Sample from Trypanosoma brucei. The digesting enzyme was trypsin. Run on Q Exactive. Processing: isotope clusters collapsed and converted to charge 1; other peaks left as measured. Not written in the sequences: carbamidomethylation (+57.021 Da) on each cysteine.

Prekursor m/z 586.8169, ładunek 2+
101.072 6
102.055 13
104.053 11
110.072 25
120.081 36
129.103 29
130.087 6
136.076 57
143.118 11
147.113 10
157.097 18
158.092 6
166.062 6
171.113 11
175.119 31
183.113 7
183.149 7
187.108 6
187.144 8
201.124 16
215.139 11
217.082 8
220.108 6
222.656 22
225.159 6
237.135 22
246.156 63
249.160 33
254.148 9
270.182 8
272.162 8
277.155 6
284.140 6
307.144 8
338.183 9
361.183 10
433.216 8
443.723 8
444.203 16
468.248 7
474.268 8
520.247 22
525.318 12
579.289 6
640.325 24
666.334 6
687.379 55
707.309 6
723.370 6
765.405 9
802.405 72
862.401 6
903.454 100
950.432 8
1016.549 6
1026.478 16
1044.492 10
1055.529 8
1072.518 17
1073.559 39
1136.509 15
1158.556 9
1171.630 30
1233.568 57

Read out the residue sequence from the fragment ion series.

With a charge of 2+, the precursor at m/z 586.8169 amounts to 1171.619 Da as a neutral molecule.

y ions in order from the C-terminus, measured from water plus a proton (19.018):
y1 175.119: +156.101 = R
y2 246.156: +71.037 = A
y3 361.183: +115.027 = D
y4 474.268: +113.085 = L/I
y6 687.379: +213.111 = a mass that would fit G + R, or N + V
y7 802.405: +115.026 = D
y8 903.454: +101.049 = T
y10 1073.559: +170.105 = a mass that would fit A + V, or G + L/I
Between the last y ion and the whole peptide (MH+): 99.07 = V

b series, N-terminal residue first, counted from a proton (1.007):
b? 157.097: +156.090 = a mass that would fit R, or G + V
b? 270.182: +113.085 = L/I

The complement of y 1073.559 lies 57.02 from b 157.097: G

These steps get as far as VGLTD<gap 213.111>LDAR, leaving the gaps open. L is written for L/I.

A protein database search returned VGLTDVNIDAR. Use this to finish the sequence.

- VN: calculated 213.111, observed 213.111
The whole peptide comes to 1171.620 Da, against 1171.619 measured.

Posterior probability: 99%
Peak annotations: y1 (175.12); y2 (246.16); y3 (361.18); y4 (474.27); y6 (687.38); y7 (802.41); y8 (903.45); y10 (1073.56); b2 (157.10); b3 (270.18); y1-NH3 (158.09); b5-H2O (468.25); a2 (129.10); int(GL-CO) (143.12); int(GL) (171.11); int(LT-CO) (187.14); int(LT) (215.14); int(TD) (217.08); int(GLT-H2O) (254.15); int(GLT) (272.16)